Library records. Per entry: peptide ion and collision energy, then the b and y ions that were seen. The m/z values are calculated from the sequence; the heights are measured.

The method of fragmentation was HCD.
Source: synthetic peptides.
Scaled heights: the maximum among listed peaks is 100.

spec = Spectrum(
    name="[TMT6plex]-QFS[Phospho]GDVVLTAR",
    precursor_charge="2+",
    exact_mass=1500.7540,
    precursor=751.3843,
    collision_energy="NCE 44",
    mz_values=[175.1190, 246.1561, 347.2037, 358.2288, 460.2878, 505.2972, 559.3562, 658.4246, 773.4516, 830.4730, 844.3440],
    intensity_values=[100.0, 18.0, 15.0, 70.0, 13.0, 16.0, 10.0, 61.0, 4.0, 10.0, 10.0],
    assignment=["y1", "y2", "y3", "b1", "y4", "b2", "y5", "y6", "y7", "y8", "b5"]
)

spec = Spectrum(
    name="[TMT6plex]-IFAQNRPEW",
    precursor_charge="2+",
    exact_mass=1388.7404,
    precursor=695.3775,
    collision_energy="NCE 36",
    mz_values=[205.0972, 334.1397, 343.2543, 431.1925, 480.2849, 490.3227, 561.3598, 587.2936, 593.3325, 689.4184, 701.3365, 803.4613, 829.3951, 900.4323, 1047.5006],
    intensity_values=[4.0, 3.0, 47.0, 25.0, 45.0, 37.0, 39.0, 8.0, 24.0, 37.0, 10.0, 21.0, 8.0, 26.0, 100.0],
    assignment=["y1", "y2", "b1", "y3", "b6^2", "b2", "b3", "y4", "b8^2", "b4", "y5", "b5", "y6", "y7", "y8"]
)

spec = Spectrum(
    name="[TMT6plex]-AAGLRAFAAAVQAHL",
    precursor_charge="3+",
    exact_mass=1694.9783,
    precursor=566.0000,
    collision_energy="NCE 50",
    mz_values=[269.1608, 301.2073, 340.1979, 349.7292, 372.2444, 385.2477, 429.2659, 458.7820, 494.3005, 529.8190, 542.3500, 565.3376, 614.8718, 678.9011, 698.4510, 916.5566, 987.5937, 1058.6309, 1129.6680, 1228.7363],
    intensity_values=[48.0, 19.0, 5.0, 15.0, 15.0, 3.0, 30.0, 14.0, 39.0, 100.0, 16.0, 86.0, 11.0, 5.0, 3.0, 2.0, 5.0, 11.0, 15.0, 3.0],
    assignment=["y2", "b1", "y3", "b5^2", "b2", "b6^2", "b3", "b7^2", "b8^2", "b9^2", "b4", "b10^2", "b11^2", "b12^2", "b5", "b7", "b8", "b9", "b10", "b11"]
)

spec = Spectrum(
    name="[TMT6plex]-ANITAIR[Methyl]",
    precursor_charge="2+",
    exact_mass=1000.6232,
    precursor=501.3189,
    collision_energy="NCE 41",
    mz_values=[189.1346, 301.2073, 302.2187, 373.2558, 415.2502, 474.3035, 528.3343, 587.3875, 629.3820, 700.4191, 701.4304, 813.5032],
    intensity_values=[100.0, 18.0, 6.0, 5.0, 49.0, 9.0, 30.0, 4.0, 47.0, 41.0, 28.0, 5.0],
    assignment=["y1", "b1", "y2", "y3", "b2", "y4", "b3", "y5", "b4", "b5", "y6", "b6"]
)

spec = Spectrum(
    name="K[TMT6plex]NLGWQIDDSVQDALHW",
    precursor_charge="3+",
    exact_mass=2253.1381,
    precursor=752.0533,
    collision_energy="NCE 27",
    mz_values=[205.0972, 321.7104, 342.1561, 414.7501, 472.3081, 478.7794, 535.3214, 585.3922, 641.3042, 642.4136, 743.3986, 769.3628, 828.4929, 868.4312, 891.9259, 955.4632, 956.5515, 1070.4901, 1185.5171, 1298.6012, 1426.6598],
    intensity_values=[11.0, 15.0, 44.0, 46.0, 37.0, 56.0, 38.0, 42.0, 19.0, 100.0, 8.0, 29.0, 56.0, 13.0, 8.0, 22.0, 39.0, 21.0, 73.0, 51.0, 9.0],
    assignment=["y1", "b4^2", "y2", "b5^2", "b2", "b6^2", "b7^2", "b3", "y5", "b4", "b11^2", "y6", "b5", "y7", "y15^2", "y8", "b6", "y9", "y10", "y11", "y12"]
)

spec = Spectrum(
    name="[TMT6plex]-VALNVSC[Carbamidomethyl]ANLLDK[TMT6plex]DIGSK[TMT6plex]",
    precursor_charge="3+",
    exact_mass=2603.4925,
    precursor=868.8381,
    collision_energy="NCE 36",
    mz_values=[329.2386, 376.2757, 400.2757, 513.3598, 520.3292, 553.3527, 627.4027, 633.4133, 726.4711, 748.4402, 940.0216, 986.5505, 989.5558, 1046.5773, 1103.1193, 1138.6378, 1271.6979, 1499.8090],
    intensity_values=[53.0, 41.0, 44.0, 35.0, 40.0, 100.0, 44.0, 41.0, 13.0, 11.0, 40.0, 54.0, 24.0, 9.0, 14.0, 43.0, 10.0, 15.0],
    assignment=["b1", "y1", "b2", "b3", "y3", "y6^2", "b4", "y4", "b5", "y5", "y13^2", "b14^2", "y14^2", "y15^2", "y16^2", "y17^2", "b10", "b12"]
)

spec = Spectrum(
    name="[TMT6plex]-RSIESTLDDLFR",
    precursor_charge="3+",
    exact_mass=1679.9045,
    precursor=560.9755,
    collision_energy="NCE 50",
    mz_values=[175.1190, 193.6393, 237.1553, 293.6974, 322.1874, 358.2186, 386.2713, 401.7346, 435.2714, 452.2585, 473.3033, 508.8005, 550.2984, 566.3140, 586.3874, 623.8275, 665.3253, 715.4300, 778.4094, 802.4620, 879.4570, 903.5097, 966.4891, 1131.6207, 1246.6477],
    intensity_values=[100.0, 30.0, 26.0, 4.0, 21.0, 24.0, 10.0, 13.0, 76.0, 18.0, 12.0, 4.0, 41.0, 25.0, 3.0, 17.0, 22.0, 10.0, 10.0, 4.0, 3.0, 3.0, 4.0, 3.0, 3.0],
    assignment=["y1", "b1^2", "b2^2", "b3^2", "y2", "b4^2", "b1", "b5^2", "y3", "b6^2", "b2", "b7^2", "y4", "b8^2", "b3", "b9^2", "y5", "b4", "y6", "b5", "y7", "b6", "y8", "b8", "b9"]
)

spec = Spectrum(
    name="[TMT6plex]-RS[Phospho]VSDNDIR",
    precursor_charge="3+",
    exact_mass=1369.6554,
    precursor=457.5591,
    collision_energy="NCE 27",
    mz_values=[175.1190, 277.1385, 288.2030, 326.6727, 370.1887, 427.7022, 484.7236, 517.2729, 542.2371, 632.2998, 719.3318, 818.4003],
    intensity_values=[6.0, 11.0, 81.0, 1.0, 2.0, 12.0, 6.0, 4.0, 100.0, 3.0, 6.0, 4.0],
    assignment=["y1", "b2^2", "y2", "b3^2", "b4^2", "b5^2", "b6^2", "y4", "b7^2", "y5", "y6", "y7"]
)

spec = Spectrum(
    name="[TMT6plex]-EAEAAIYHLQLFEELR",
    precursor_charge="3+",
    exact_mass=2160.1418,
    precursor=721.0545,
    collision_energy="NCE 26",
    mz_values=[175.1190, 288.2030, 359.2128, 417.2456, 546.2882, 557.7902, 559.2925, 592.8248, 614.3322, 630.3297, 674.3564, 678.3615, 693.3566, 701.3668, 730.8984, 734.9035, 801.9355, 806.4407, 808.4377, 814.4508, 872.9590, 934.4993, 937.4803, 977.5141, 994.0223, 1047.5834, 1184.6422, 1347.7056],
    intensity_values=[11.0, 40.0, 3.0, 9.0, 6.0, 100.0, 4.0, 37.0, 66.0, 8.0, 26.0, 56.0, 27.0, 31.0, 5.0, 43.0, 4.0, 29.0, 12.0, 46.0, 14.0, 55.0, 38.0, 41.0, 7.0, 38.0, 14.0, 4.0],
    assignment=["y1", "y2", "b1", "y3", "y4", "b8^2", "b3", "y9^2", "b9^2", "b4", "y10^2", "b10^2", "y5", "b5", "y11^2", "b11^2", "y13^2", "y6", "b12^2", "b6", "b13^2", "y7", "b14^2", "b7", "b15^2", "y8", "y9", "y10"]
)

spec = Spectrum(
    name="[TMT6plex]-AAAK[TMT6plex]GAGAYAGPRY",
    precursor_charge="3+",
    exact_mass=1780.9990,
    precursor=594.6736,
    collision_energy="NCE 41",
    mz_values=[301.2073, 372.2444, 400.7733, 443.2816, 464.8026, 492.2565, 493.3134, 528.8319, 563.2936, 610.3636, 645.8821, 674.3929, 705.8882, 726.3569, 741.4067, 854.4155, 925.4526, 982.4741],
    intensity_values=[60.0, 40.0, 16.0, 30.0, 20.0, 13.0, 56.0, 100.0, 19.0, 67.0, 34.0, 56.0, 33.0, 16.0, 39.0, 19.0, 15.0, 38.0],
    assignment=["b1", "b2", "b4^2", "b3", "b6^2", "y4", "b7^2", "b8^2", "y5", "b9^2", "b10^2", "b11^2", "y12^2", "y6", "y13^2", "y8", "y9", "y10"]
)

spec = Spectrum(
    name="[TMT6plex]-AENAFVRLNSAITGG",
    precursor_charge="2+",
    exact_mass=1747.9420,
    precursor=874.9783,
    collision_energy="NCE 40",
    mz_values=[133.0608, 234.1084, 301.2073, 430.2499, 509.2876, 544.2928, 565.8296, 615.3300, 622.8511, 666.3671, 701.8857, 758.4277, 762.3984, 808.9515, 861.4668, 888.4897, 987.5582, 1017.5679, 1134.6266, 1205.6637, 1319.7067, 1448.7493],
    intensity_values=[10.0, 24.0, 64.0, 44.0, 23.0, 42.0, 4.0, 90.0, 14.0, 31.0, 41.0, 14.0, 100.0, 6.0, 39.0, 5.0, 6.0, 5.0, 10.0, 12.0, 19.0, 10.0],
    assignment=["y2", "y3", "b1", "b2", "b7^2", "b3", "b8^2", "b4", "b9^2", "b10^2", "b11^2", "b12^2", "b5", "b13^2", "b6", "y9", "y10", "b7", "y11", "y12", "y13", "y14"]
)

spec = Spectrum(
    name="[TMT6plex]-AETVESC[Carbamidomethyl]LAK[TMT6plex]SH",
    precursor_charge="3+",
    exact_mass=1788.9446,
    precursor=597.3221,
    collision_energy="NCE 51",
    mz_values=[156.0768, 243.1088, 301.2073, 430.2499, 531.2976, 600.3667, 630.3660, 671.4038, 759.4086, 784.4879, 846.4406, 1006.4713],
    intensity_values=[37.0, 10.0, 26.0, 72.0, 100.0, 5.0, 35.0, 6.0, 22.0, 1.0, 6.0, 1.0],
    assignment=["y1", "y2", "b1", "b2", "b3", "y3", "b4", "y4", "b5", "y5", "b6", "b7"]
)

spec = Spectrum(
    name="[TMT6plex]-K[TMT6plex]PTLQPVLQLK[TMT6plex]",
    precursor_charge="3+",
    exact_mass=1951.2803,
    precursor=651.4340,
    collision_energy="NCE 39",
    mz_values=[294.2177, 376.2757, 393.2679, 449.8099, 463.8155, 489.3598, 513.8392, 562.3656, 587.4281, 611.8998, 617.4184, 668.4418, 730.5024, 732.4711, 785.5286, 829.5709, 898.6126, 926.6236, 1026.6711, 1222.7924, 1365.8667],
    intensity_values=[4.0, 32.0, 13.0, 24.0, 3.0, 35.0, 100.0, 10.0, 20.0, 20.0, 22.0, 6.0, 28.0, 4.0, 2.0, 5.0, 10.0, 19.0, 10.0, 1.0, 1.0],
    assignment=["b1^2", "y1", "b3^2", "b4^2", "y6^2", "y2", "b5^2", "b6^2", "b1", "b7^2", "y3", "b8^2", "y4", "b9^2", "b3", "y5", "b4", "y6", "b5", "b7", "y10"]
)